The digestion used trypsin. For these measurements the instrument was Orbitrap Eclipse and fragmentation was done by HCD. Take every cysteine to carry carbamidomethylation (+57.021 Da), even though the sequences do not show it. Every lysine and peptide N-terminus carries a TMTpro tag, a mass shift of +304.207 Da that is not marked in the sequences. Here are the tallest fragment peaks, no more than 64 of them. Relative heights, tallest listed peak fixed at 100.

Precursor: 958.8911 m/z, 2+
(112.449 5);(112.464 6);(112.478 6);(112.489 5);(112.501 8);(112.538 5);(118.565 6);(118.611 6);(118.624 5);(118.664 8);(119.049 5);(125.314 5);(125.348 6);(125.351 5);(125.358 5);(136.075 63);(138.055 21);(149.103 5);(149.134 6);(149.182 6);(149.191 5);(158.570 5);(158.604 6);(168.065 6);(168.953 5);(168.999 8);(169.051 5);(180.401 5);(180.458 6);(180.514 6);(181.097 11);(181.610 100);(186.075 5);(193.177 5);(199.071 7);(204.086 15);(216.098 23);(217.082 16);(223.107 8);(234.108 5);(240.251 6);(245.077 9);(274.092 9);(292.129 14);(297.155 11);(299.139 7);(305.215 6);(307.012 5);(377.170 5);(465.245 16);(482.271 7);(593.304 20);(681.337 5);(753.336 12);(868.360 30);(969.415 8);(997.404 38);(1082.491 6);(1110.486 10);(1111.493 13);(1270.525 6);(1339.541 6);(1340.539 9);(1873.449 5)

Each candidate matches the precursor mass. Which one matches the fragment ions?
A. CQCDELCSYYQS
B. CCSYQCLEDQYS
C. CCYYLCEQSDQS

CQCDELCSYYQS (A).

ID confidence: 99%
Assignments: Y immonium at 136.075 | y2-H2O at 216.098 | y2-NH3 at 217.082 | y2 at 234.108 | cleaved tag at 305.215 | b1 at 465.245 | b2 at 593.304 | b3 at 753.336 | b4 at 868.360 | a5 at 969.415 | b5 at 997.404 | a6 at 1082.491 | b6 at 1110.486 | b6 isotope at 1111.493 | b7 at 1270.525 | b8-H2O at 1339.541 | b8-H2O isotope at 1340.539